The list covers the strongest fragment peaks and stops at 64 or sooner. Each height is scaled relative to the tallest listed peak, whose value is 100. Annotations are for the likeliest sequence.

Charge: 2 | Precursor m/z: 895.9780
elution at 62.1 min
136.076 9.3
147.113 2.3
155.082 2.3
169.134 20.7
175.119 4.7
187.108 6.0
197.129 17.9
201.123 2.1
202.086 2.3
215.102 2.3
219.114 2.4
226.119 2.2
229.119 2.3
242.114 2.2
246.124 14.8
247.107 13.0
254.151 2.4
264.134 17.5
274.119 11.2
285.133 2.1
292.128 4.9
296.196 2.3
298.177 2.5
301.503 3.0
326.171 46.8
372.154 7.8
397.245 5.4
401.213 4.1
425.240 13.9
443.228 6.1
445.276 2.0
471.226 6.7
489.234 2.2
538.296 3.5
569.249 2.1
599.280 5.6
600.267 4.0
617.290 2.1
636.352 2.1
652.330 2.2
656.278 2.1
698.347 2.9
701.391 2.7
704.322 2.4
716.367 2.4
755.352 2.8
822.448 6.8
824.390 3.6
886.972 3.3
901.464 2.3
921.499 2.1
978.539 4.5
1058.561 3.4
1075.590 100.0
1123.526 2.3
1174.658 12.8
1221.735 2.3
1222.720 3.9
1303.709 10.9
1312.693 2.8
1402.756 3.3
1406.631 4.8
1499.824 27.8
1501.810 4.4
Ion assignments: 175.119 [y1+]; 636.352 [y5+]; 822.448 [y7+]; 921.499 [y8+]; 978.539 [y9+]; 1075.590 [y10+]; 538.296 [y10++]; 1174.658 [y11+]; 1303.709 [y12+]; 1402.756 [y13+]; 1499.824 [y14+]; 292.128 [b2+]; 617.290 [b5+]; 716.367 [b6+]; 1058.561 [y10-NH3+]; 274.119 [b2-H2O+]; 372.154 [b3-NH3+]; 471.226 [b4-NH3+]; 599.280 [b5-H2O+]; 600.267 [b5-NH3+]; 698.347 [b6-H2O+]; 264.134 [a2+]; 886.972 [parent-H2O++]; 155.082 [int(PG)]; 169.134 [int(PV-CO)]; 187.108 [int(VS)]; 197.129 [int(PV)]; 201.123 [int(VE-CO)]; 229.119 [int(VE)]; 254.151 [int(VPG)]; 326.171 [int(PVE)]; 425.240 [int(PVEV)]; 489.234 [int(YPVE)]; 136.076 [imm Y]
Possible identities:
- QYPVEVPGVSVSNFLR (99%)
Modifications: none | Calculated mass: 1789.9363 Da | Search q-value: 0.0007 | Protein: Fe-S cluster assembly ATPase SufC (sufC, A0ABY6I3L4) | Taxon: Streptomyces peucetius | Precursor neutral mass: 1789.941 Da | Order not fixed by the main ion series: Q1-Y2, S10-V11, S12-L15

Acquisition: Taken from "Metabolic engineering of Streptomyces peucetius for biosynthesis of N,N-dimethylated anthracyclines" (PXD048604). Derived from Streptomyces peucetius subsp. caesius. Digestion of the proteins employed trypsin. The mass spectrometer used was Q Exactive HF, with HCD as the fragmentation method.